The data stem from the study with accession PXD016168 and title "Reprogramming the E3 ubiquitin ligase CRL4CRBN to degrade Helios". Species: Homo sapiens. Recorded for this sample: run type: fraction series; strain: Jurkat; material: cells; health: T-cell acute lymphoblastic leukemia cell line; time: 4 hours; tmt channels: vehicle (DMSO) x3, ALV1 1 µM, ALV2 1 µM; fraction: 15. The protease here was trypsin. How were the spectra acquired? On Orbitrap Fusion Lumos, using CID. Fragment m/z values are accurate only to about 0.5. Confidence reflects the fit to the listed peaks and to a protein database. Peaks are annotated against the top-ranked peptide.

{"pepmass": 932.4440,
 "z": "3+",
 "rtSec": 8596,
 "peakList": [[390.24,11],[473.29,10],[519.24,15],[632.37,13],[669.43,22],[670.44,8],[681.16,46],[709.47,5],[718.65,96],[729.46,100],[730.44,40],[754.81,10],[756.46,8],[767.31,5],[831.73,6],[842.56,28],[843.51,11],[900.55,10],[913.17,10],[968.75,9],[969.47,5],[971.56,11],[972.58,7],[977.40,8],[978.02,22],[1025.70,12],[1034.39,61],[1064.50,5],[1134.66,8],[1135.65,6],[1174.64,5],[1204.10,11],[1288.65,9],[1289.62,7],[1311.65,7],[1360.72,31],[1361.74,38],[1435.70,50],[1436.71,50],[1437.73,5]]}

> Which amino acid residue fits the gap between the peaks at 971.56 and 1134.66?
Difference 163.10, in line with tyrosine (Y) (residue mass 163.06).

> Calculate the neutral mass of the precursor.
A neutral mass of 2794.310 Da follows from (m/z − 1.00728) × 3.

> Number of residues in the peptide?
Length: 23 residues.

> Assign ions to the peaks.
390.24,y3 +NTR
632.37,y5 +EL
729.46,y6 +P
842.56,y7 +L
971.56,y8 +E
1134.66,y9 +Y
1360.72,y11 +PE
681.16,y11++
754.81,y12++ +F
473.29,b2 +(+229.16)-QD
669.43,b4 +PV
756.46,b5 +S
900.55,b7 +GS
1174.64,b10 +GGC(+57.02)
1288.65,b11 +N
1435.70,b12 +F
718.65,b12++
831.73,b14++ +PE
913.17,b15++ +Y
977.40,b16++ +E
1034.39,b17++ +L
709.47,b12-H2O++
968.75,b16-H2O++
670.44,b4 isotope
730.44,y6 isotope
843.51,y7 isotope
972.58,y8 isotope
1135.65,y9 isotope
1289.62,b11 isotope
1436.71,b12 isotope

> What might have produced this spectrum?
(+229.16)-QDPVSGSGGC(+57.02)NFPEYELPELNTR
Conf.: 99%
Lower-ranked matches: none found

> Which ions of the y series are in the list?
y3, y5, y6, y7, y8, y9, y11 and y12.

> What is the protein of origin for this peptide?
snRNA-activating protein complex subunit 3 (SNAPC3, Q92966), residues 18 to 40.